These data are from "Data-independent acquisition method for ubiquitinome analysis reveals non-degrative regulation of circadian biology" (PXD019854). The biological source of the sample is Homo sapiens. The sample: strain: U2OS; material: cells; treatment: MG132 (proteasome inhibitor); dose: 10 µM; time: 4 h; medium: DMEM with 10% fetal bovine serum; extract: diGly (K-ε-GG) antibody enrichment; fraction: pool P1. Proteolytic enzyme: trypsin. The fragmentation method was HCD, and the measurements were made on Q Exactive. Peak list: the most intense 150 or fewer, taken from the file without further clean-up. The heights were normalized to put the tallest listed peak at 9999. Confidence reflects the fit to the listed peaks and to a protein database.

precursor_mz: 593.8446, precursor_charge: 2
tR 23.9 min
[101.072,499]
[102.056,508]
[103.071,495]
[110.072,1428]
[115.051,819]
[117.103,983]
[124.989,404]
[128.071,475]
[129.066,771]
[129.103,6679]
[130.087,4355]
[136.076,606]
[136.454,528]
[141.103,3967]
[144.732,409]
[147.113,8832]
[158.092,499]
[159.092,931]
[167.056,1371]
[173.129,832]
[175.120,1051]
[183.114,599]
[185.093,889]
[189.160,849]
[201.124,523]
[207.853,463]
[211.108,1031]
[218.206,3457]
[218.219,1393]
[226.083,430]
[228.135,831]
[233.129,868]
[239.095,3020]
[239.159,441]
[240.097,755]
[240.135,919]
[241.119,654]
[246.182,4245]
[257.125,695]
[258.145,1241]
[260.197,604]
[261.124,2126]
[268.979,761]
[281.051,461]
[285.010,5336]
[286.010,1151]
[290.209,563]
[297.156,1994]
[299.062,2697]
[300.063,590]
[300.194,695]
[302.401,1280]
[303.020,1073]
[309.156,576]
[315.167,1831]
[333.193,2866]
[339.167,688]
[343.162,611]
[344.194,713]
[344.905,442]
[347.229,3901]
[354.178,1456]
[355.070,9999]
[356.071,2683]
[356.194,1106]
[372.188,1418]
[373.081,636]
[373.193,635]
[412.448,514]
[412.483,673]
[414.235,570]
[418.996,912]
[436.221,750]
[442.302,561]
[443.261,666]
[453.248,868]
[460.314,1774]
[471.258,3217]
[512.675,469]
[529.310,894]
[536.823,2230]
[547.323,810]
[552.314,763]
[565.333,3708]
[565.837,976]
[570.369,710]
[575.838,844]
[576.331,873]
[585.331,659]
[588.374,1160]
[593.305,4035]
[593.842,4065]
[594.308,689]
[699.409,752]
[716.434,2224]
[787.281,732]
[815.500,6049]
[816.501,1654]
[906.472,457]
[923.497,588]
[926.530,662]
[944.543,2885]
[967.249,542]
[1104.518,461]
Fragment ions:
imm. Q 101.072
imm. E 102.056
y1-H2O+ 129.103
y1-NH3+ 130.087
y1+ 147.113
y2+ 246.182
a2+ 344.194
y3+ 347.229
b2-H2O+ 354.178
int VQQ 356.194
b2+ 372.188
b2+ isotope 373.193
y4-H2O+ 442.302
a3+ 443.261
b3-H2O+ 453.248
y4+ 460.314
b3+ 471.258
precursor-NH3++ 585.331
y5+ 588.374
precursor++ 593.842
y6-NH3+ 699.409
y6+ 716.434
y7+ 815.500
y7+ isotope 816.501
b7-H2O+ 923.497
y8-H2O+ 926.530
y8+ 944.543
Peptide: K(+114.04)EVQQLTVK
Certainty: 99%
Calculated monoisotopic mass: 1185.6717 Da
Bonds covered: 8 of 8
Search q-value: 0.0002